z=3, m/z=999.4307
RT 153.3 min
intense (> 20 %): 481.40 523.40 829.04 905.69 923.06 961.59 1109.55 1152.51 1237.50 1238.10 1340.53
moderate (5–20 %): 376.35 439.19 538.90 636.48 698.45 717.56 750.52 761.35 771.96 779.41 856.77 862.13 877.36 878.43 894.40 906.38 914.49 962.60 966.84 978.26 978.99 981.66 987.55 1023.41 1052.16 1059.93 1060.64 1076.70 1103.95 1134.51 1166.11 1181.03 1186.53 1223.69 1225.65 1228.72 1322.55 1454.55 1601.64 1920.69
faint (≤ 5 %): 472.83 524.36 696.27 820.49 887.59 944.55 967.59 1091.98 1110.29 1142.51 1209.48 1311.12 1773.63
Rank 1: YDSGQDLDEEGMNM[Oxidation]GDFDPNNIFK[TMT6plex] [0.98]
Elemental formula: C124[13C]4H187N30[15N]O48S2
Precursor mass error: +0.4 ppm
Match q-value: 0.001
Organism: Homo sapiens
Order taken from the database: Y1-D6, G15-D16, P19-N20
Annotation:
376.35 → y1
523.40 → y2
636.48 → y3
750.52 → y4
961.59 → y6
481.40 → y6++
1076.70 → y7
538.90 → y7++
1223.69 → y8
698.45 → y10++
771.96 → y11++
829.04 → y12++
923.06 → y14++
987.55 → y15++
1052.16 → y16++
1109.55 → y17++
1166.11 → y18++
779.41 → b7
894.40 → b8
1023.41 → b9
1152.51 → b10
1209.48 → b11
1340.53 → b12
1454.55 → b13
1601.64 → b14
1773.63 → b16
887.59 → b16++
1920.69 → b17
1181.03 → b21++
1237.50 → b22++
1311.12 → b23++
944.55 → y6-NH3
761.35 → b7-H2O
877.36 → b8-NH3
1134.51 → b10-H2O
1322.55 → b12-H2O
1228.72 → b22-H2O++
524.36 → y2 M+1
962.60 → y6 M+1

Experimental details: Sample from Homo sapiens. Experimental condition: run type: fraction series; strain: Jurkat; material: cells; health: T-cell acute lymphoblastic leukemia cell line; time: 4 hours; tmt channels: vehicle (DMSO) x3, ALV1 1 µM, ALV2 1 µM; fraction: 22. Digested with trypsin. Instrument: Orbitrap Fusion Lumos, CID. Fragment tolerance: 0.5 m/z.